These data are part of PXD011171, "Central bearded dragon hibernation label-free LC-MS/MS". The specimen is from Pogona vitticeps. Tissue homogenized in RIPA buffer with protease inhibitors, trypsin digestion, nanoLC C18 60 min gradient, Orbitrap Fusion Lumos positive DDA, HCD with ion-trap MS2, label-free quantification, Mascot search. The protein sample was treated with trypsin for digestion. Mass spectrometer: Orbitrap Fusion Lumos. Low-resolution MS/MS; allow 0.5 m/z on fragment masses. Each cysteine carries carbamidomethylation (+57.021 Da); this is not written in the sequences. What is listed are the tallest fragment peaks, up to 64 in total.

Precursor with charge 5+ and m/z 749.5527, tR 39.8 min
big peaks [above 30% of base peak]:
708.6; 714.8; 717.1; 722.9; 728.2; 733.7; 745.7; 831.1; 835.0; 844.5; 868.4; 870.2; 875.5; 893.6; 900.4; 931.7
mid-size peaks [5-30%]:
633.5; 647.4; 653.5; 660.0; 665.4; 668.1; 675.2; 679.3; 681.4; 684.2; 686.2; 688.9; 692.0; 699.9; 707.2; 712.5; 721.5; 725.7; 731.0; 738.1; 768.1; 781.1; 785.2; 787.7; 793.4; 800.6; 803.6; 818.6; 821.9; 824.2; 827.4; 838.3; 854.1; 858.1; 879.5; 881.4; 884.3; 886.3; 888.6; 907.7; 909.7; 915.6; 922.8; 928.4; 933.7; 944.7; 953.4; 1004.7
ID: SRGITINASHVEYSTANRHYSHTDCPGHADYVK (prob. 0.90)
PTMs: only the fixed ones; Precursor mass error: -0.6 ppm; Cleavages seen: 2 of 32; Observed mass: 3742.727 Da; Order not fixed by the main ion series: S1-V11, E12-A16, N17-K33
Labelled peaks: 844.5 b16++ | 870.2 y22+++ | 900.4 b9 or b24+++